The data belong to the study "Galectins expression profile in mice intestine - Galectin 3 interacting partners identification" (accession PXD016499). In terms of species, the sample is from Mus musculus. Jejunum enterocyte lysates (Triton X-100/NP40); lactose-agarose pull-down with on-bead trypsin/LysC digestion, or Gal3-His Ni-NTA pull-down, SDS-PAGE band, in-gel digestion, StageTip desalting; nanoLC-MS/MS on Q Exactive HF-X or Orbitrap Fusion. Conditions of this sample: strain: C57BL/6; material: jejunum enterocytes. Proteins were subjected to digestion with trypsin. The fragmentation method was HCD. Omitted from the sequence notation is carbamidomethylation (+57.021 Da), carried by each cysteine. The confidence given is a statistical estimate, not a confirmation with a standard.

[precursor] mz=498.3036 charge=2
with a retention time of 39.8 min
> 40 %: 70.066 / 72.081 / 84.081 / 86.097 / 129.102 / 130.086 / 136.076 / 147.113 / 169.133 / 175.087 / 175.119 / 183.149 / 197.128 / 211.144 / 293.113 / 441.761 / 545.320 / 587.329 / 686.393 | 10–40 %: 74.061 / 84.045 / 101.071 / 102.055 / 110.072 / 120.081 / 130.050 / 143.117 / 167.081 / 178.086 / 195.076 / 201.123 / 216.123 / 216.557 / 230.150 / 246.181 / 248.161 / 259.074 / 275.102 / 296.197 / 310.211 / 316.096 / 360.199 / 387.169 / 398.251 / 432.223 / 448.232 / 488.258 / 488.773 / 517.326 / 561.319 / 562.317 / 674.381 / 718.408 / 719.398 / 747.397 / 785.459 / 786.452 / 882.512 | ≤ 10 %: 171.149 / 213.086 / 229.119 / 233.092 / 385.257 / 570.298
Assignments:
y1 +R 175.12
y3 +NA 360.20
y4 +Q 488.26
y5 +V 587.33
y6 +V 686.39
y7 +V 785.46
y8 +P 882.51
y8++ 441.76
b2 +LP 211.14
b3 +V 310.21
y5-NH3 570.30
a2 183.15
int PVV 296.20
P immonium 70.07
V immonium 72.08
Q-NH3 immonium 84.05
L/I immonium 86.10
Q immonium 101.07
Best match: LPVVVQNAR 99%
Modified residues: none | Formula: C44H78N14O12 | Theoretical neutral mass: 994.5924 Da | Precursor mass error: +0.3 ppm | Explained intensity: 34% | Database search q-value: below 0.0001 | Measured neutral mass: 994.593 Da | Order taken from the database: N7-A8